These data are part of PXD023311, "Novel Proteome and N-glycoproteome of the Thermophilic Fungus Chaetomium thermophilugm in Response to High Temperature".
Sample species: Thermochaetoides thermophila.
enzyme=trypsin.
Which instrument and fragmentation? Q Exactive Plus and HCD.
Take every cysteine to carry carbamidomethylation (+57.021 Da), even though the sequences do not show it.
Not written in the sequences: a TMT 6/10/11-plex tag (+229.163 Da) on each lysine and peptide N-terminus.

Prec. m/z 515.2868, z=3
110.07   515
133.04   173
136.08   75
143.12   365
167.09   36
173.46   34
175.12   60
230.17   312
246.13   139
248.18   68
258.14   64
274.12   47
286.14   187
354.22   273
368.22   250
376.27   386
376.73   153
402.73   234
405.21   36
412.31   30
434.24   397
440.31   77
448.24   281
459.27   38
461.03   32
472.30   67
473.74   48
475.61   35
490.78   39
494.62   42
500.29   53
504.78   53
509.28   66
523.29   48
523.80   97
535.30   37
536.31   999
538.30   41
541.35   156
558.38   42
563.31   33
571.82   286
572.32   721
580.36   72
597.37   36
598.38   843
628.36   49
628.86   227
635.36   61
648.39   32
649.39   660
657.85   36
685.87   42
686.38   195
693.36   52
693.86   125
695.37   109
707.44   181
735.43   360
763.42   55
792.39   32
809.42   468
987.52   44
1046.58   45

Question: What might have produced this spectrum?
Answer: PLTGHCLCK
Probability: 99%

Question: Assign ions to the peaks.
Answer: 110.07 imm(H) | 133.04 imm(C(cam)) | 230.17 whole tag | 246.13 int(CL-28) | 274.12 int(CL) | 368.22 b5(2+) | 376.27 y1 | 405.21 y4(2+) | 412.31 a2 | 440.31 b2 | 448.24 b6(2+) | 473.74 y5(2+) | 504.78 b7(2+) | 509.28 p-18(3+) | 536.31 y2 | 541.35 b3 | 580.36 b4-18 | 598.38 b4 | 649.39 y3 | 707.44 a5 | 735.43 b5 | 792.39 y4-17 | 809.42 y4

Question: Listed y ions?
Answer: y1, y2, y3, y4 and y5.

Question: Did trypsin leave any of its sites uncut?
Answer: No missed sites.

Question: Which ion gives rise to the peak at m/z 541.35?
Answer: At m/z 541.35 the ion is b3, which denotes the first 3 residues (PLT), charge 1+.

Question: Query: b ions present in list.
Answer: b2, b3, b4, b5, b6 and b7.